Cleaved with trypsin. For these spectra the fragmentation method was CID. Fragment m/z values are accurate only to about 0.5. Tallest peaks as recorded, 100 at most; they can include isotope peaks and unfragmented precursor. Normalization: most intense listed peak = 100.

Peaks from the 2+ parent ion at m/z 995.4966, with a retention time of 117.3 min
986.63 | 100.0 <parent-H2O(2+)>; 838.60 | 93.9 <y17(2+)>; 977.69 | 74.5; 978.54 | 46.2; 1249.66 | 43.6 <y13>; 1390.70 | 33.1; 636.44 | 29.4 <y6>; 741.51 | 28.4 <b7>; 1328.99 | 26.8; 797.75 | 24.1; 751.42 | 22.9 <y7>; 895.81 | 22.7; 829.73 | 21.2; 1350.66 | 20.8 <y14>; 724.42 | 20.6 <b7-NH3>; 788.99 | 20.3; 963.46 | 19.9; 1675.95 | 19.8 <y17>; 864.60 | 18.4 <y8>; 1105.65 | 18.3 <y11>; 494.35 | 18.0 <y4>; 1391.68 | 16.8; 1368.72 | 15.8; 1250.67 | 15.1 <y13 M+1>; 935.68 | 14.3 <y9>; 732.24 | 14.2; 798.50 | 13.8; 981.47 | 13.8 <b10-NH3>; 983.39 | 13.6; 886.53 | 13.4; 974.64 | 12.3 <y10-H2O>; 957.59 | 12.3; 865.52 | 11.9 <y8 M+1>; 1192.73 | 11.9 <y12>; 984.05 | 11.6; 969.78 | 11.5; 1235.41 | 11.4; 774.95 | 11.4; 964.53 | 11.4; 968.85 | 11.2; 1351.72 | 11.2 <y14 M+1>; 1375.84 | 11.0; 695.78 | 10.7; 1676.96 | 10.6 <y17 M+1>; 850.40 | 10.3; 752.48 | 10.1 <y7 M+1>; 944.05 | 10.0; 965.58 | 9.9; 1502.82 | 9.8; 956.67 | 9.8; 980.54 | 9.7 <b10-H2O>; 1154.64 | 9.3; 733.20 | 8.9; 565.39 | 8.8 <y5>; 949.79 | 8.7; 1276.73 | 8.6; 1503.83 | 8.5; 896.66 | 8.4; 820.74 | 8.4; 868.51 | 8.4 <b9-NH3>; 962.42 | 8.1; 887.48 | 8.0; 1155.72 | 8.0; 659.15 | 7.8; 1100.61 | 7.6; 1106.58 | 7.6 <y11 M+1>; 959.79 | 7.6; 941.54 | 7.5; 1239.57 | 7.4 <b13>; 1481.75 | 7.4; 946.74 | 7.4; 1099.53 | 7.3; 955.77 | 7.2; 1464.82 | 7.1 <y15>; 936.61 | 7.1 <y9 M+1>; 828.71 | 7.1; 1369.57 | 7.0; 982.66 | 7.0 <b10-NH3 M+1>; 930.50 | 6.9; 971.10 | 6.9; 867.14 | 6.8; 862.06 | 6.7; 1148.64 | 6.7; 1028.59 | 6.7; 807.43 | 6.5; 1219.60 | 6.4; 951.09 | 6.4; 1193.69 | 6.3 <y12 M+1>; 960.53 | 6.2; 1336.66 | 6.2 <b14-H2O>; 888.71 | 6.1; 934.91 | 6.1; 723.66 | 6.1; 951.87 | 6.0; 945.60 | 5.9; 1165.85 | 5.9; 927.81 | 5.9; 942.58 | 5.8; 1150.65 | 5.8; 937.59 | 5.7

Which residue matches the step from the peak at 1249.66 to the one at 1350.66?
The match is threonine (T): gap 101.00, residue mass 101.05.

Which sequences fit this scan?
QADPNNTGSIGALDAASFLK
Posterior probability: 0.99